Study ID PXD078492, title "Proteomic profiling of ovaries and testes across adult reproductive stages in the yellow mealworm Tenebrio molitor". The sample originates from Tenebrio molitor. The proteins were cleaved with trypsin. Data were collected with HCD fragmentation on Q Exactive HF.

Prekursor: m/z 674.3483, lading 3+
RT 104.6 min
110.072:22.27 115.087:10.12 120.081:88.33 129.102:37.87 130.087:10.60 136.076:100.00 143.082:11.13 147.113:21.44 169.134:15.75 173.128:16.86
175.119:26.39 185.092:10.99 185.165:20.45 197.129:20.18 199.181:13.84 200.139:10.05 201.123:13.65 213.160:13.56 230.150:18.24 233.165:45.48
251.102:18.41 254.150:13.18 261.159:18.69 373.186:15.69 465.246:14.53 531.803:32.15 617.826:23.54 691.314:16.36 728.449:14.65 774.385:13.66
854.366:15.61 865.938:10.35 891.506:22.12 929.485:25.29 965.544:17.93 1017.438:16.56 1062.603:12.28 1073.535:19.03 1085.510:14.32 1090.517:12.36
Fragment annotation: 136.076: imm Y | 175.119: y1 | 691.314: b5 | 728.449: y6 | 854.366: b6 | 891.506: y7 | 1017.438: b7
Best candidate: [Carbamidomethyl]-RGEQYYYLYQQLLAR
Conf.: 0.25
Alternatives: RGE[Carbamidomethyl]QYYYLYQQLLAR 0.10
Measured neutral mass: 2020.023 Da